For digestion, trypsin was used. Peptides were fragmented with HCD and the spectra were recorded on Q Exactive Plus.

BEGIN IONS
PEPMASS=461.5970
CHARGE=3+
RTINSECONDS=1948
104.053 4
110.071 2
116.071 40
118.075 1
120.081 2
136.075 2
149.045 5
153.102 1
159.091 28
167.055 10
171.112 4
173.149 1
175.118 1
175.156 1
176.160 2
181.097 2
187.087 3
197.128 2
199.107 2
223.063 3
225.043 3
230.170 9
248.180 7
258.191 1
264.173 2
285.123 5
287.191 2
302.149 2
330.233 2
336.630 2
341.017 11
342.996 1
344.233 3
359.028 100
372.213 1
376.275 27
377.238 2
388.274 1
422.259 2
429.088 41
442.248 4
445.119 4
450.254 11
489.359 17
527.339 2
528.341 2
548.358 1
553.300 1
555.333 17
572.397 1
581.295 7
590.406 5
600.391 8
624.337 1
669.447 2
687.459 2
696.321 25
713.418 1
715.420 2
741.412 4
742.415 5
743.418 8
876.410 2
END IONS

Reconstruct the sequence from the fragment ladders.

Given a precursor m/z of 461.5970 and a charge of 3+, the neutral mass equals 1381.769 Da.

Take water plus a proton (19.018) as the start and read the y series from the C-terminus:
y1 376.275: +357.257 = K(+229.16)
y2 489.359: +113.084 = L/I
y3 590.406: +101.047 = T
y4 687.459: +97.053 = P
Last y ion to MH+: 695.32 = a gap (residues unknown)

b-ion ladder, read starting at the N-terminus, from a single proton (1.007):
b1 287.191: +286.184 = G with the terminal +229.16
b2 450.254: +163.063 = Y
b3 581.295: +131.041 = M
b4 696.321: +115.026 = D

Matched peptide: [TMT6plex]-GYMDPTLK[TMT6plex]. Calculated mass: 1381.768 Da. The steps do not tell L from I, so the letters chosen there are not shown by the ladders.

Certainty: almost certain, 99%
Matched peaks:
Imm-M: 104.053
Imm-Y: 136.075
intact tag: 230.170
b1: 287.191
y4(2+): 344.233
y1: 376.275
a2: 422.259
b2: 450.254
y2: 489.359
a3: 553.300
y3-18: 572.397
b3: 581.295
y3: 590.406
y4-18: 669.447
y4: 687.459
b4: 696.321
b6-18: 876.410